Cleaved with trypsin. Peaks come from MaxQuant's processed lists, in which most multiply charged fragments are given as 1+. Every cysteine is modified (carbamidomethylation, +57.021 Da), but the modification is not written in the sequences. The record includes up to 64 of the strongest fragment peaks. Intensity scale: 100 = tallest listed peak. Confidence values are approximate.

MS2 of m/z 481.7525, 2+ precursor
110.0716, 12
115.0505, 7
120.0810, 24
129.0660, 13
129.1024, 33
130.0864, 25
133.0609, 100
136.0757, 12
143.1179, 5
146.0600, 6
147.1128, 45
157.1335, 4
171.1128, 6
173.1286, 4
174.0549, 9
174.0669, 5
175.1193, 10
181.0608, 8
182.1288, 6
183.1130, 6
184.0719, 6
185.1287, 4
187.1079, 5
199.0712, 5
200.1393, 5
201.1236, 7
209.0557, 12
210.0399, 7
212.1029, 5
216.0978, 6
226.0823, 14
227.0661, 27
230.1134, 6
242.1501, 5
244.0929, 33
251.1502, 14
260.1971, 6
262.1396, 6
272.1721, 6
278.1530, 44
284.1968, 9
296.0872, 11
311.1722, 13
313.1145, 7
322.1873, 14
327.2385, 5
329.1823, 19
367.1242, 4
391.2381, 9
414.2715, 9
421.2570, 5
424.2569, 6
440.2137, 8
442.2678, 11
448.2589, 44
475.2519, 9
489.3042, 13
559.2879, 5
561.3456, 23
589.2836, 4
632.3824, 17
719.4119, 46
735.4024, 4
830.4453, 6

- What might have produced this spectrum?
  DQSALGLMK
Est. probability: 99%

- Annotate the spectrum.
  147.11 is y1; 278.15 is y2; 391.24 is y3; 448.26 is y4; 561.35 is y5; 632.38 is y6; 719.41 is y7; 244.09 is b2; 129.10 is y1-H2O; 130.09 is y1-NH3; 830.45 is y8-NH3; 226.08 is b2-H2O; 227.07 is b2-NH3; 313.11 is b3-H2O; 216.10 is a2; 242.15 is internal ALG; 284.20 is internal LGL; 329.18 is internal SALG

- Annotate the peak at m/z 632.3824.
  The signal at m/z 632.3824 is annotated y6: the last 6 residues (ALGLMK), charge 1+.

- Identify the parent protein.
  D-2-hydroxyglutarate dehydrogenase, mitochondrial (LOC118281643, A0A2H1V529, Spodoptera frugiperda), residues 477 to 485.

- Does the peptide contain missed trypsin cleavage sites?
  No site was missed.

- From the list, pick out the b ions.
  b2.